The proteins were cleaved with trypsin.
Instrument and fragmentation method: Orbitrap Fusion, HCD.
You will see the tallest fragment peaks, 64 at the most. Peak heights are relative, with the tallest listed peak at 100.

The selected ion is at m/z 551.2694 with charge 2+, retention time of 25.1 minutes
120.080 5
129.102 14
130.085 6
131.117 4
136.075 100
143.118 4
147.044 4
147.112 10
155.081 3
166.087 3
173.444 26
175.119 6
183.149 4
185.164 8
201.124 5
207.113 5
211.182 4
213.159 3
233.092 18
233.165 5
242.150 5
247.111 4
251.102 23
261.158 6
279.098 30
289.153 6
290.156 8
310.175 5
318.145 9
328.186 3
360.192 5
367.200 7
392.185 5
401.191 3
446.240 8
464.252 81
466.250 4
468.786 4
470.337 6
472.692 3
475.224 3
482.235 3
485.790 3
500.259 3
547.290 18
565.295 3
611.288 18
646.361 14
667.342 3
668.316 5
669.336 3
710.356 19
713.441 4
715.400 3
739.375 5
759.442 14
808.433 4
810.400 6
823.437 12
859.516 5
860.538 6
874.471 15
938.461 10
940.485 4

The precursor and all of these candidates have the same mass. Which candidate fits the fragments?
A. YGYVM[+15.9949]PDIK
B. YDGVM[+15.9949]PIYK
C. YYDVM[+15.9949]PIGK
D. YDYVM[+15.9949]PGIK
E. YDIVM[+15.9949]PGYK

Candidate E. Matched b and y ion counts: 2 for A, 6 for B, 2 for C, 4 for D and 10 for E.

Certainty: 0.99
Peaks accounted for:
mz,ion
147.112,y1
310.175,y2
367.200,y3
464.252,y4
611.288,y5
710.356,y6
823.437,y7
938.461,y8
279.098,b2
392.185,b3
129.102,y1-H2O
130.085,y1-NH3
446.240,y4-H2O
547.290,y5-CH4SO
646.361,y6-CH4SO
759.442,y7-CH4SO
874.471,y8-CH4SO
251.102,a2
155.081,internal PG
185.164,internal IV-CO
213.159,internal IV
247.111,internal VM[+15.9949]
318.145,internal PGY
328.186,internal DIV
475.224,internal DIVM[+15.9949]
136.075,Imm-Y